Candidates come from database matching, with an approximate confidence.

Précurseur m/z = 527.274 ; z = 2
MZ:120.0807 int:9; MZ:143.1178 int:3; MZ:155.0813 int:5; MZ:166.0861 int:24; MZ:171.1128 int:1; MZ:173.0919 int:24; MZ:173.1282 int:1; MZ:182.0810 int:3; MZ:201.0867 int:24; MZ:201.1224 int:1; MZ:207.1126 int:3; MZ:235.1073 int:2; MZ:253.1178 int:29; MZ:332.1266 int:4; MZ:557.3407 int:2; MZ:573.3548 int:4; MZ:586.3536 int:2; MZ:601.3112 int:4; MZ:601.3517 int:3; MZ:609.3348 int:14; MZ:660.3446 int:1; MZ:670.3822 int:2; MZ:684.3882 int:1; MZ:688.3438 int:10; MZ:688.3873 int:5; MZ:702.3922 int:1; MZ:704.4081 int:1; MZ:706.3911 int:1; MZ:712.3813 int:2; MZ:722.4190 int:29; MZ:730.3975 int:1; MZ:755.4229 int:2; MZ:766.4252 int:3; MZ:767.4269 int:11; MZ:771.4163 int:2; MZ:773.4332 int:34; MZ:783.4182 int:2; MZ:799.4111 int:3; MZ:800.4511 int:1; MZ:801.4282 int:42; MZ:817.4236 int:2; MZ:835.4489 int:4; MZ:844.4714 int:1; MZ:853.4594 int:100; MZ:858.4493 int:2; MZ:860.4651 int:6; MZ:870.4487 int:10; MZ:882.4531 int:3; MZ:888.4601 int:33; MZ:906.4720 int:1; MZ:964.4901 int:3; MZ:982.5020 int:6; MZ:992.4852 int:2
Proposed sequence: AEMLRSISF, very strong
Mods: none
Chemical formula: C46H76N12O14S
Monoisotopic mass: 1052.5325 Da
Intensity explained: 85%
Bonds covered: 8 of 8
Taxon: Homo sapiens
Observed mass: 1052.533 Da
Order not shown by the fragments: none
Peak annotations:
166.09	y1
253.12	y2
609.33	y5
722.42	y6
853.46	y7
982.50	y8
201.09	b2
332.13	b3
601.31	b5
688.34	b6
801.43	b7
888.46	b8
235.11	y2-H2O
704.41	y6-H2O
835.45	y7-H2O
964.49	y8-H2O
783.42	b7-H2O
870.45	b8-H2O
173.09	a2
660.34	a6
773.43	a7
860.47	a8
173.13	SI-CO internal
201.12	SI internal
120.08	immonium F

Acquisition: Derived from Homo sapiens. Experimental condition: strain: C8166; material: T cell line cells; treatment: HIV-1 IIIB infection; extract: HLA class I-bound peptides (W6/32 immunoprecipitation). No protease was used to prepare these peptides. Instrument: Orbitrap Fusion Lumos.